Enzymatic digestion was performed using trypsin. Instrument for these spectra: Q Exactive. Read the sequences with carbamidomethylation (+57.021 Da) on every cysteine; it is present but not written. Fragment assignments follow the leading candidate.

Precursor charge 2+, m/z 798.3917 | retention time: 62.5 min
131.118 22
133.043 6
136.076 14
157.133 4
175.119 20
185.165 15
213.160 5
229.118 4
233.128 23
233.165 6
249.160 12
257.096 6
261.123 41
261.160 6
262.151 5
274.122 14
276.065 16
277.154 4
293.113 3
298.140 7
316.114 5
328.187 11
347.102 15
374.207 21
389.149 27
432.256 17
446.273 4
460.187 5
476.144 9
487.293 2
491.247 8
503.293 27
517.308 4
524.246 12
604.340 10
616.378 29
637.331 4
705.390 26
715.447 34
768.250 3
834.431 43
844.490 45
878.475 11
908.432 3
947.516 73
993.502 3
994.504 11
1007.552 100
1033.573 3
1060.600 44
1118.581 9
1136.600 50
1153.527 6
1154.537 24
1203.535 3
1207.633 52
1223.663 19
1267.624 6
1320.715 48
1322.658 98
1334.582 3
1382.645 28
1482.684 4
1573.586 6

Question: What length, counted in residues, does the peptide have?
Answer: 14 amino acid residues.

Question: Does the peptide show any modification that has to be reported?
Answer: None.

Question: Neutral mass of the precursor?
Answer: The neutral mass is 1594.769 Da, from (m/z − 1.00728) × 2.

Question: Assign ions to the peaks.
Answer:
ion	m/z
y1+	175.119
y2+	262.151
y4+	432.256
y5+	503.293
y6+	616.378
y7+	715.447
y8+	844.490
y9+	1007.552
y10+	1136.600
y11+	1207.633
y12+	1322.658
y13+	1482.684
b2+	274.122
b3+	389.149
b4+	460.187
y10-H2O+	1118.581
b11-H2O+	1203.535
internal VL-CO	185.165
internal VL	213.160
internal EV	229.118
internal CD	276.065
internal EY	293.113
internal DAE	316.114
internal CDA	347.102
internal CDAE	476.144
immonium C(cam)	133.043
immonium Y	136.076

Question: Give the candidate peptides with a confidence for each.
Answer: LCDAEYEVLAGLSR
Certainty: 99%
Runners-up: n/a
Probable co-eluting peptide: YIPYIIETSAGLTR [z=2] - b2+ 277.154, b3+ 374.207, y4+ 446.273, y5+ 517.308, y6+ 604.340, y7+ 705.390, y8+ 834.431, y9+ 947.516, y10+ 1060.600, y11+ 1223.663, y12+ 1320.715